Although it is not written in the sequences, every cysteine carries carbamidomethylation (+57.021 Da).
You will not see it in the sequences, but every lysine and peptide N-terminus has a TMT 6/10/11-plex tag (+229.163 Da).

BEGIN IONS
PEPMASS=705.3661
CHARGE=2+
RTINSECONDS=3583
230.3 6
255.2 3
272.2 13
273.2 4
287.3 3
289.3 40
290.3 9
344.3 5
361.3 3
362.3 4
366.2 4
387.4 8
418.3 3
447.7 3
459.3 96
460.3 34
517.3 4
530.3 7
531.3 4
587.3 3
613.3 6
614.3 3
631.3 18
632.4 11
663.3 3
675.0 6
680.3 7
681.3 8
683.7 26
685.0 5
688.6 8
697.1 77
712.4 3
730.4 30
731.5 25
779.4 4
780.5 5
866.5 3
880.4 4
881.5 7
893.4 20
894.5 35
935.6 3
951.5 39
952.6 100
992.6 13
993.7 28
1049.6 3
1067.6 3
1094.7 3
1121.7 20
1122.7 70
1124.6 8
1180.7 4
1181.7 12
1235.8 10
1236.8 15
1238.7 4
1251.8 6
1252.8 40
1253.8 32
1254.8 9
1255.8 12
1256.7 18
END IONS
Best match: GGDATVYVENR
Confidence in the match: near certain
Calculated mass: 1408.7149 Da
Mass error: +1.9 ppm
Intensity explained: 38%
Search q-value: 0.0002
Protein: Tenascin (PAPYR_951, A0ABQ8UT77)
Taxon: Paratrimastix pyriformis
Neutral mass: 1408.718 Da
Ions assigned: 272.2: y2-NH3, 287.3: b1, 289.3: y2, 344.3: b2, 418.3: y3, 459.3: b3, 460.3: b3 isotope, 517.3: y4, 530.3: b4, 613.3: b5-H2O, 631.3: b5, 663.3: y5-NH3, 680.3: y5, 712.4: b6-H2O, 730.4: b6, 779.4: y6, 880.4: y7, 893.4: b7, 951.5: y8, 992.6: b8, 1121.7: b9, 1235.8: b10

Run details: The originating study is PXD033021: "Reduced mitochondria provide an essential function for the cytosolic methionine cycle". organism=Paratrimastix pyriformis. Conditions of this sample: material: cells; tmt channels: differential centrifugation subcellular fractions (LOPIT). The proteins had been digested by trypsin. Acquisition: CID on Orbitrap Fusion. Fragment masses are of low resolution, good to about 0.5 m/z.